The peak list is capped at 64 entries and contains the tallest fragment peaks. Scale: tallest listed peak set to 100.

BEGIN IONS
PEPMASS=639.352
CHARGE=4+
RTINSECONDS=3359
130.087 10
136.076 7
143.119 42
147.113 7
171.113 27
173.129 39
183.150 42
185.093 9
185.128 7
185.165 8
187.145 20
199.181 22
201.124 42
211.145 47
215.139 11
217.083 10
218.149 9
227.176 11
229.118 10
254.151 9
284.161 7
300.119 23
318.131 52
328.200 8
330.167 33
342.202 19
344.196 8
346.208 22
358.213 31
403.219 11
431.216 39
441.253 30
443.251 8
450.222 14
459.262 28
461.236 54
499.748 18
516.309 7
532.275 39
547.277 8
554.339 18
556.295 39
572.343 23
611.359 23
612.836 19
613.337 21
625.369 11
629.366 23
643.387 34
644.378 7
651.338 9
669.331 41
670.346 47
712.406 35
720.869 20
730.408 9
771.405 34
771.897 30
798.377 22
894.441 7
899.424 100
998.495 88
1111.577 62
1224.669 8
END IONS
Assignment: VAPLFTLASITTDIIVTEHAN[+0.9840]QAK
Estimated confidence: strong, 95%
PTMs: deamidation on N21
Theoretical neutral mass: 2553.3690 Da
Source protein: Ceramide kinase (CERK, Q8TCT0)
Protein positions: 154-177
Taxon: Homo sapiens
Peak identities:
  147.113 y1
  218.149 y2
  346.208 y3
  461.236 y4
  532.275 y5
  669.331 y6
  798.377 y7
  899.424 y8
  450.222 y8²⁺
  998.495 y9
  499.748 y9²⁺
  1111.577 y10
  556.295 y10²⁺
  1224.669 y11
  612.836 y11²⁺
  670.346 y12²⁺
  720.869 y13²⁺
  771.405 y14²⁺
  171.113 b2
  629.366 b6
  130.087 y1-NH3
  201.124 y2-NH3
  328.200 y3-H2O
  611.359 b6-H2O
  143.119 a2
  183.150 int. PL-CO
  185.128 int. LA
  187.145 int. TL-CO
  199.181 int. II-CO
  211.145 int. PL
  215.139 int. TL
  217.083 int. TD
  227.176 int. II
  229.118 int. DI
  300.119 int. TTD-H2O
  318.131 int. TTD
  330.167 int. TDI
  342.202 int. DII
  358.213 int. PLF
  403.219 int. SITT
  431.216 int. ITTD
  443.251 int. TDII
  459.262 int. PLFT
  572.343 int. PLFTL
  643.387 int. PLFTLA
  613.337 y11²⁺ M+1

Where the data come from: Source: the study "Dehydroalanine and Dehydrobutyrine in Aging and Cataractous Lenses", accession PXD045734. The biological material was derived from Homo sapiens. Conditions of this sample: material: lens fiber cells; extract: urea-insoluble fraction. Cleaved with trypsin. How were the spectra acquired? On Q Exactive, using HCD.